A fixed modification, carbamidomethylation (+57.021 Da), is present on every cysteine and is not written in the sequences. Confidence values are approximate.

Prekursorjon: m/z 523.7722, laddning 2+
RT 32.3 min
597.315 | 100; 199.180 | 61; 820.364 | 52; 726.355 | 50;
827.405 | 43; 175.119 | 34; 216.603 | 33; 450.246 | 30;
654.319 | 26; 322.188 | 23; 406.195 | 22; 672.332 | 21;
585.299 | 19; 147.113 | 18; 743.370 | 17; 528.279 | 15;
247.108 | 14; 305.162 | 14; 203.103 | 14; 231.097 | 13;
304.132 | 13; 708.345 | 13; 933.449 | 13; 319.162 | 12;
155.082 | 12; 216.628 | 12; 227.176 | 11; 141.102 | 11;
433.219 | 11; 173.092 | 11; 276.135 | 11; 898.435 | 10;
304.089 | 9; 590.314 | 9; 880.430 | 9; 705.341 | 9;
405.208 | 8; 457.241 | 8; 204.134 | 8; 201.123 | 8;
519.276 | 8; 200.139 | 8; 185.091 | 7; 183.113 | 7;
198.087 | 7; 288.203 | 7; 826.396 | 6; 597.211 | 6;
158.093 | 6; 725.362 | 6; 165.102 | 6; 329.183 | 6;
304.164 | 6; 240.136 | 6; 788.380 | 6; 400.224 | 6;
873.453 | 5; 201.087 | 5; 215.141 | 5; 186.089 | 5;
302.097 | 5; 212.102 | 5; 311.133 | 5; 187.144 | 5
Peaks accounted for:
147.113: y1
199.180: a2
227.176: b2
302.097: internal-DDA
319.162: y3
329.183: internal-AISG
406.195: y4
519.276: y5
590.314: y6
705.341: y7
820.364: y8
933.449: y9
Candidate: LLDDAISGDK - very strong, 99%
Mods: none
Chemical formula: C44H75N11O18
Precursor mass error: +0.7 ppm
Cleavages seen: 8 of 9
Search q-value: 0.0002
Source protein: Glyoxalase domain containing 4 (GLOD4, A0ABI0P357)
Order taken from the database: G8-D9

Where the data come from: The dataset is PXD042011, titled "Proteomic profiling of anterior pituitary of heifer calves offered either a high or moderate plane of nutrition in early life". The sample analysed here came from Bos taurus. Sample details: material: anterior pituitary; time: 21 weeks of age. For digestion, trypsin was used. Acquisition details: instrument Q Exactive HF, fragmentation HCD.